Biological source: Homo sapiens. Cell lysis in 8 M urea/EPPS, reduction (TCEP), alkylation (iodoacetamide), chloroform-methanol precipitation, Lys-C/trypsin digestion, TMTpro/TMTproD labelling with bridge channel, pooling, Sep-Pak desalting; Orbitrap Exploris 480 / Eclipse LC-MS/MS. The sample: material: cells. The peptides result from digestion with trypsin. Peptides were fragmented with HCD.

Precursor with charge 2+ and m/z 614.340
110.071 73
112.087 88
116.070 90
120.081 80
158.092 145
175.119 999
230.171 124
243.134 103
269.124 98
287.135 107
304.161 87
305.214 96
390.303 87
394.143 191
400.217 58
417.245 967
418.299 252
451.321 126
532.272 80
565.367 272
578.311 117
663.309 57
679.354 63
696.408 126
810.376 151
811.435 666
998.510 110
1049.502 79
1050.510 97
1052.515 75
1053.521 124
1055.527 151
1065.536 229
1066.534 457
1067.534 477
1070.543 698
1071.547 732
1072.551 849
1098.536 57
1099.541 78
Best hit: (tmtpro)-LFMDIER - 99%
Formula: C49[13C]7H91N11[15N]2O15S
Monoisotopic mass: 1226.6654 Da
Intensity explained: 48%
Measured neutral mass: 1226.665 Da
Ions assigned:
* 112.087 = imm R-NH3
* 120.081 = imm F
* 158.092 = y1-NH3
* 175.119 = y1
* 243.134 = internal IE
* 287.135 = y2-NH3
* 304.161 = y2
* 305.214 = whole tag
* 390.303 = a1
* 394.143 = internal FMD
* 400.217 = y3-NH3
* 417.245 = y3
* 418.299 = b1
* 532.272 = y4
* 565.367 = b2
* 663.309 = y5
* 696.408 = b3
* 810.376 = y6
* 811.435 = b4